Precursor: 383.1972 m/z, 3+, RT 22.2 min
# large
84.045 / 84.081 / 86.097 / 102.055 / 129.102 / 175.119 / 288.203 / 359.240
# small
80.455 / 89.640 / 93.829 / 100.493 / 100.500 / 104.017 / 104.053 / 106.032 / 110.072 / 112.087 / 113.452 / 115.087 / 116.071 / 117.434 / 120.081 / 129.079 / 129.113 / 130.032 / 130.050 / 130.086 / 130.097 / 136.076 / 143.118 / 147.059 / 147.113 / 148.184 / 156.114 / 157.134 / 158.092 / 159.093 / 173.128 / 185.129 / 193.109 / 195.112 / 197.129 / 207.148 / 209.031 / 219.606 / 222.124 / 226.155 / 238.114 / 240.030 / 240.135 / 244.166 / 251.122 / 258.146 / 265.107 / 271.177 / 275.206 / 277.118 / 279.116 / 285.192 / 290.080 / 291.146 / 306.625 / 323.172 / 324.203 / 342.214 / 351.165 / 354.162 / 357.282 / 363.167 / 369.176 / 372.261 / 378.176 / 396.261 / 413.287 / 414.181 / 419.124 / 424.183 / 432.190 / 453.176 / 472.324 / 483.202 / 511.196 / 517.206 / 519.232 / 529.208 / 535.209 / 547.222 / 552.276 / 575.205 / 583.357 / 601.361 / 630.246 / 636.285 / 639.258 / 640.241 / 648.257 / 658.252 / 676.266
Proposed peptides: {"EKC(+71.04)DEIALR": 0.90}
PTMs: propionamide on C3
Intensity explained: 64%
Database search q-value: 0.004
Neutral mass: 1146.570 Da
Annotated peaks: imm E-H2O 84.045 | imm K-NH3 84.081 | imm L/I 86.097 | a1 102.055 | imm R-NH3 112.087 | imm R 129.113 | int(IA-CO) 157.134 | y1-NH3 158.092 | y1 175.119 | int(IA) 185.129 | b2-H2O 240.135 | b2 258.146 | b4-H2O^2 265.107 | y2-NH3 271.177 | y2 288.203 | int(C(+71.04)D) 290.080 | y3-NH3 342.214 | y3 359.240 | b3-H2O 414.181 | int(C(+71.04)DE) 419.124 | b3 432.190 | y4 472.324 | b4-H2O 529.208 | b4 547.222 | y5-H2O 583.357 | y5 601.361 | b5-H2O 658.252 | b5 676.266

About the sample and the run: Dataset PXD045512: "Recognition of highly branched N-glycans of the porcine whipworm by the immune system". The sample originates from Trichuris suis. Cleaved with trypsin. Source instrument: Q Exactive.